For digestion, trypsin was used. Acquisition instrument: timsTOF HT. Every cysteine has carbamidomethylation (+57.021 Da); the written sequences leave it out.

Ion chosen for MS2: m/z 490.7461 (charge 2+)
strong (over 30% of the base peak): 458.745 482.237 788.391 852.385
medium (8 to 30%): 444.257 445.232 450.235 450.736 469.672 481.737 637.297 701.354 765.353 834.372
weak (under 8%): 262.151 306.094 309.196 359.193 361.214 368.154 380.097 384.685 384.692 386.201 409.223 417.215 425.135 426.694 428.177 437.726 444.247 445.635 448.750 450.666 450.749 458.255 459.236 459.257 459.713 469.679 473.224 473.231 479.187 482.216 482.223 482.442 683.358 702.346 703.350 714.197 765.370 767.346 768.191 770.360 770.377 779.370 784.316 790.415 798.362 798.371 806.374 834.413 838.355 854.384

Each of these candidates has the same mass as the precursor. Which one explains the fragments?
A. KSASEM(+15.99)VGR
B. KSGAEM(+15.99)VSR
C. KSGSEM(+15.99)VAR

B, which is KSGAEM(+15.99)VSR. Matched b and y fragment ions: 4 for A, 8 for B and 4 for C.

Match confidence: 0.99
Peak assignments:
262.151 y2
361.214 y3
426.694 y8^2
444.257 y4-CH4SO
458.745 parent-CH4SO^2
473.231 b5
481.737 parent-H2O^2
482.237 parent-NH3^2
637.297 y5
701.354 y7-CH4SO
765.353 y7
788.391 y8-CH4SO
806.374 b8
834.372 y8-H2O
852.385 y8